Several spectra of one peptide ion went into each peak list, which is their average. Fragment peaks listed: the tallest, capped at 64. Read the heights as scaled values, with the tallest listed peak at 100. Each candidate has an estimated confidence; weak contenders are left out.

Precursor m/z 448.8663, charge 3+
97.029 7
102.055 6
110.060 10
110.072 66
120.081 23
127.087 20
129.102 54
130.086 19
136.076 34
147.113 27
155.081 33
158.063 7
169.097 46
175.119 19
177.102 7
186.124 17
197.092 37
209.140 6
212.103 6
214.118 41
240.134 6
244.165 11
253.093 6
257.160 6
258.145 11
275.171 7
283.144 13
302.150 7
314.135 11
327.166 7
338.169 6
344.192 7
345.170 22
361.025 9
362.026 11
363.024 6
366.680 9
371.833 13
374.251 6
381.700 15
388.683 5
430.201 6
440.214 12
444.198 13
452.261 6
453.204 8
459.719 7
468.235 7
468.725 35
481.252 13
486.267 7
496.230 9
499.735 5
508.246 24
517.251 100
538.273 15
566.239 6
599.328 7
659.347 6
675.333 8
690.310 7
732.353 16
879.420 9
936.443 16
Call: VNPGFGHGHS[Phospho]QK (99%)
Modified residues: phosphorylation on S10; Formula: C55H82N19O19P; Calculated monoisotopic mass: 1343.5772 Da; Bonds covered: 3 of 11; Taxon: Escherichia coli
Fragment ions: 110.072 [Imm-H], 120.081 [Imm-F], 127.087 [int. PG-CO], 129.102 [y1-H2O], 130.086 [y1-NH3], 147.113 [y1], 155.081 [int. PG], 186.124 [a2], 197.092 [b2-NH3], 212.103 [int. NP], 214.118 [b2], 257.160 [y2-H2O], 258.145 [y2-NH3], 275.171 [y2], 302.150 [int. PGF], 338.169 [y6-H3PO4 2+], 344.192 [y3-H3PO4], 366.680 [y7-H3PO4 2+], 440.214 [y8-H3PO4 2+], 468.725 [y9-H3PO4 2+], 481.252 [y4-H3PO4], 496.230 [int. PGFGH], 517.251 [y10-H3PO4 2+], 538.273 [y5-H3PO4], 566.239 [y10 2+], 675.333 [y6-H3PO4], 732.353 [y7-H3PO4], 879.420 [y8-H3PO4], 936.443 [y9-H3PO4]

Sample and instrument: Organism(s): Escherichia coli. MS/MS fragmentation: HCD.